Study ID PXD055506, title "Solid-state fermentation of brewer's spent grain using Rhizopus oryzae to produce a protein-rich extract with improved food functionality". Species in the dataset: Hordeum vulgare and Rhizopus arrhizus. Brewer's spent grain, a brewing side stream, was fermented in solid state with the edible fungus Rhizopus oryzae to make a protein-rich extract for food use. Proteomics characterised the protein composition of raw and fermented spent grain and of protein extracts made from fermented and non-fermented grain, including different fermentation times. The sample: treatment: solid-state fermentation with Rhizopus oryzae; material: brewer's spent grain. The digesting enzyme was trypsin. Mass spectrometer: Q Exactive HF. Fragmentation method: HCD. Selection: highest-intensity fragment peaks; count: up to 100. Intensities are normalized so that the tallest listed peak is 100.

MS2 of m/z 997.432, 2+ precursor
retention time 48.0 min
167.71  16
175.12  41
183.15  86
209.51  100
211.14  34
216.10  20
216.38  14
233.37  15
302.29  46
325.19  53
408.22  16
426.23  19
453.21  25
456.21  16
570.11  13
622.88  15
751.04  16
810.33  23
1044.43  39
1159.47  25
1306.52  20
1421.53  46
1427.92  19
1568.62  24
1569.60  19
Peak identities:
175.12	y1 +R
453.21	y3 +YD
810.33	y7
1044.43	y9 +SF
1159.47	y10 +D
1306.52	y11 +F
1568.62	y13 +FD
211.14	b2 +PL
325.19	b3 +N
426.23	b4 +T
408.22	b4-H2O
183.15	a2
216.10	int(NT)
Rank 1: PLNTFDFDSFNAGDYDR
Match confidence: confident
PTMs: none
Formula: C89H120N22O31
Monoisotopic mass: 1992.8490 Da
Intensity explained: 56%
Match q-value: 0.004